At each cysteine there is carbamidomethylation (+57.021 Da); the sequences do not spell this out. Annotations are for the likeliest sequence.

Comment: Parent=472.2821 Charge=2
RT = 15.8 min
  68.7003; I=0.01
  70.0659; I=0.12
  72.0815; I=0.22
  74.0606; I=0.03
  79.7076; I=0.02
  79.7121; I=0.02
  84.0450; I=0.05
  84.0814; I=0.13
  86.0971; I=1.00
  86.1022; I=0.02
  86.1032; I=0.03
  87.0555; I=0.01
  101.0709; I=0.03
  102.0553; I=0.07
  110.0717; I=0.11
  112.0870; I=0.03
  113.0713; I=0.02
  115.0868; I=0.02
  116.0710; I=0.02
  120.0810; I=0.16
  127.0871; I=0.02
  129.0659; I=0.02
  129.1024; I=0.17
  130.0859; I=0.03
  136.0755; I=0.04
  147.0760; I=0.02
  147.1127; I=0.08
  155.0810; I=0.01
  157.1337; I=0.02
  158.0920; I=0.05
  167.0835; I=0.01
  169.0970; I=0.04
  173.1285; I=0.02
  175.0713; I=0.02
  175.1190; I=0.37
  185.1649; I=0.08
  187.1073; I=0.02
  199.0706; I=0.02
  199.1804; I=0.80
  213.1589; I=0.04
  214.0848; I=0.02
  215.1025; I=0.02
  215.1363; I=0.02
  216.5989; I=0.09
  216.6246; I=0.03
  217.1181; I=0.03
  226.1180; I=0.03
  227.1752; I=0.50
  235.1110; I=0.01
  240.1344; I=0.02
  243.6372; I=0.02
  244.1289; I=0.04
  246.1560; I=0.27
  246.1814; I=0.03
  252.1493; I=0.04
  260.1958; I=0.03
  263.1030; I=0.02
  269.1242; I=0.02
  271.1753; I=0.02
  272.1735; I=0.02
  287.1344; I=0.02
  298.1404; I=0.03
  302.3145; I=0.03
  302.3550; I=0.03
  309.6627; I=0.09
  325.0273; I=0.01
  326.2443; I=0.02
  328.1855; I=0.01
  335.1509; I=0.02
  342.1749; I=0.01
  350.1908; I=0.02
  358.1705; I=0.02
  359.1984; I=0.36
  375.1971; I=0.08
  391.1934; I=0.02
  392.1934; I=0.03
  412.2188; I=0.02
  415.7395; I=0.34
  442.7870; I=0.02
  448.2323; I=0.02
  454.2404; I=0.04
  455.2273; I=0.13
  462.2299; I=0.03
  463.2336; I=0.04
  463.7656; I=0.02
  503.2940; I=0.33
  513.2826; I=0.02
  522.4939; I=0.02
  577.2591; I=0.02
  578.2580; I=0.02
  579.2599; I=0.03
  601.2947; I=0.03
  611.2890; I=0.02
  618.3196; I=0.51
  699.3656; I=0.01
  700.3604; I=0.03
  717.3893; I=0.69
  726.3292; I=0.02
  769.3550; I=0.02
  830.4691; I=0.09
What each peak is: 72.08 imm V, 84.05 imm E-18, 84.08 imm K-17, 86.10 imm L/I, 102.06 imm E, 112.09 imm R-17, 158.09 y1-17, 175.12 y1, 185.16 internal LV-28, 187.11 internal VD-28, 199.18 a2, 213.16 internal LV, 215.10 internal VD, 227.18 b2, 243.64 y4-17(2+), 244.13 internal DK, 246.16 y2, 252.15 y4(2+), 309.66 y5(2+), 326.24 b3, 328.19 internal LVD, 350.19 y6-18(2+), 358.17 y3-17, 359.20 y6(2+), 375.20 y3, 415.74 y7(2+), 463.77 prec-17(2+), 503.29 y4, 601.29 y5-17, 618.32 y5, 700.36 y6-17, 717.39 y6, 830.47 y7
Plausible peptides:
1. LLVDKEAR [fairly high]
Modified residues: none
Calculated mass: 942.5498 Da
Mass error: -0.2 ppm
Explained intensity: 75%
Cleavages seen: 7 of 7
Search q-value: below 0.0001
Measured neutral mass: 942.550 Da

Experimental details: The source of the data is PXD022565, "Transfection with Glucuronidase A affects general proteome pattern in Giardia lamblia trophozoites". Biological source: Giardia duodenalis assemblage B. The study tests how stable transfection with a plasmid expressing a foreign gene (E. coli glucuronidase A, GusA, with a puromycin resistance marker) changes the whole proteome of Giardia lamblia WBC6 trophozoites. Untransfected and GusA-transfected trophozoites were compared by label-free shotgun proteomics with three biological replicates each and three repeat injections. Conditions of this sample: strain: WBC6; material: trophozoites; genotype: wild type (untransfected); medium: modified TYI-S-33. Protease: trypsin. The mass spectrometer used was Q Exactive HF, with HCD as the fragmentation method.